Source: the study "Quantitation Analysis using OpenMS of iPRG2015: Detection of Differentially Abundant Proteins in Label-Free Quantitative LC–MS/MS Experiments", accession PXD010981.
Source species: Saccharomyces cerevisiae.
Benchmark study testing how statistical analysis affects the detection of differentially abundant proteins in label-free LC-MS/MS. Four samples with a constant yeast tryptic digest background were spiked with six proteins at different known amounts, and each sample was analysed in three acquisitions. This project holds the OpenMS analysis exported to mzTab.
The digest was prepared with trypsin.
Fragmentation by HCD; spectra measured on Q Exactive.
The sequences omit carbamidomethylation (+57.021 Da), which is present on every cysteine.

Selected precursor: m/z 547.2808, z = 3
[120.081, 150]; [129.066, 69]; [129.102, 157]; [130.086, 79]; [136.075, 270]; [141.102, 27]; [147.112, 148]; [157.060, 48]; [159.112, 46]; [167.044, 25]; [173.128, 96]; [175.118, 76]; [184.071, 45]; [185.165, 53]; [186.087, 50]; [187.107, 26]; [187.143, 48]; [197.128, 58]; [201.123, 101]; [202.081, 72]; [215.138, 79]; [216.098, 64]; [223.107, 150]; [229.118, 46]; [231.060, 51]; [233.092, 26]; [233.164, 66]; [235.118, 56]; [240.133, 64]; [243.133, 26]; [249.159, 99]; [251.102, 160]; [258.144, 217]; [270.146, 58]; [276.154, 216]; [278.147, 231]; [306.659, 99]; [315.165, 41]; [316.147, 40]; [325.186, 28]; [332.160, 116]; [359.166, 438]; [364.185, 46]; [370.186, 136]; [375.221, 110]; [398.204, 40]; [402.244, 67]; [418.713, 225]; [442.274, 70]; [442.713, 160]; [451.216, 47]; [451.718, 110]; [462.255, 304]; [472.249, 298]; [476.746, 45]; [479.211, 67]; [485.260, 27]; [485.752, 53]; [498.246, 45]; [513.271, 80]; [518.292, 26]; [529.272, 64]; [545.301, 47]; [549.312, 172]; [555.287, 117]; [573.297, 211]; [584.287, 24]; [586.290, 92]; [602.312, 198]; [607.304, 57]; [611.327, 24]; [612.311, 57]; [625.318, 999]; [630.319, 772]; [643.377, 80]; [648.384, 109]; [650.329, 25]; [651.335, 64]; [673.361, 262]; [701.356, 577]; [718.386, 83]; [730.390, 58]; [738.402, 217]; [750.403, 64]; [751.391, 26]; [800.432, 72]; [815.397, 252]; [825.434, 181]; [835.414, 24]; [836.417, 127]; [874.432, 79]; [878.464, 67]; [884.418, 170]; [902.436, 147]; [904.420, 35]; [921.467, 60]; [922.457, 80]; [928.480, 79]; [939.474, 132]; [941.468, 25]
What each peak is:
y1: 147.112
y2: 276.154
y3: 375.221
y4: 462.255
y5: 625.318
y6: 738.402
y7: 825.434
y8: 939.474
b3: 359.166
b4: 472.249
b5: 573.297
b6: 630.319
b7: 701.356
b8: 815.397
b9: 902.436
b9++: 451.718
y1-H2O: 129.102
y1-NH3: 130.086
y2-H2O: 258.144
y5-H2O: 607.304
y8-H2O: 921.467
y8-NH3: 922.457
b5-H2O: 555.287
b5-H2O++: 278.147
b6-H2O: 612.311
b6-H2O++: 306.659
b9-H2O: 884.418
b9-H2O++: 442.713
a5: 545.301
a7: 673.361
a9: 874.432
int GA: 129.066
int SV-CO: 159.112
int SI-CO: 173.128
int NS-H2O: 184.071
int AN: 186.087
int SV: 187.107
int LT-CO: 187.143
int LT-H2O: 197.128
int SI: 201.123
int NS: 202.081
int LT: 215.138
int YS-CO: 223.107
int DL: 229.118
int YS-H2O: 233.092
int YS: 251.102
int NSI: 315.165
int SDL: 316.147
int SIY: 364.185
int SIYS: 451.216
int YSVE: 479.211
Y immonium: 136.075
Putative peptide: RSDLTGANSIYSVEK
Confidence in the match: firm, 99%
Modified residues: none | Precursor error: -0.5 ppm | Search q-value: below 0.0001 | Organism: Saccharomyces cerevisiae | Measured neutral mass: 1638.821 Da | Order not fixed by the main ion series: R1-D3